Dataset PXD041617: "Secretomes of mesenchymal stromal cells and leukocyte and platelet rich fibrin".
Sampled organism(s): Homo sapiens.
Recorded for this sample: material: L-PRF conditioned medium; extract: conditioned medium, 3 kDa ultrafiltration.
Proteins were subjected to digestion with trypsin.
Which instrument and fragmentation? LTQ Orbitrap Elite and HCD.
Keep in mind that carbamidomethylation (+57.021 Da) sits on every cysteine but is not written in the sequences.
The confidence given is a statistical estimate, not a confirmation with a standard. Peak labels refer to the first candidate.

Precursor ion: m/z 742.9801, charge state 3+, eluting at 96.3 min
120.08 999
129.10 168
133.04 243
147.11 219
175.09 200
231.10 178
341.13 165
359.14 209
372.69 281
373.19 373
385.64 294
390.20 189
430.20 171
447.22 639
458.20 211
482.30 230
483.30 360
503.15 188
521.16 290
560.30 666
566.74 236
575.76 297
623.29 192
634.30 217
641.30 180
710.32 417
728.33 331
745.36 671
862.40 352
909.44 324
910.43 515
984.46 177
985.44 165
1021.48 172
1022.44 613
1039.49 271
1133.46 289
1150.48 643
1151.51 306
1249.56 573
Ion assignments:
y_5	634.30
y_7	862.40
y_8	1022.44
y_9	1150.48
y_10	1249.56
b_5	521.16
y_9-NH3	1133.46
y_9-H2O^2+	566.74
b_5-H2O	503.15
internal PCT-H2O	341.13
internal PCT	359.14
internal PCTV	458.20
imm C(cam)	133.04
Interpretation: SCDSAPCTVVQCDLQEMAR - 90%
Mods: only the fixed ones
Theoretical neutral mass: 2225.9174 Da
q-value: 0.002
Taxon: Homo sapiens
Termini: one end was not made by the enzyme
Residues the ladder does not order: S1-A5, P6-V9, D13-L14, Q15-R19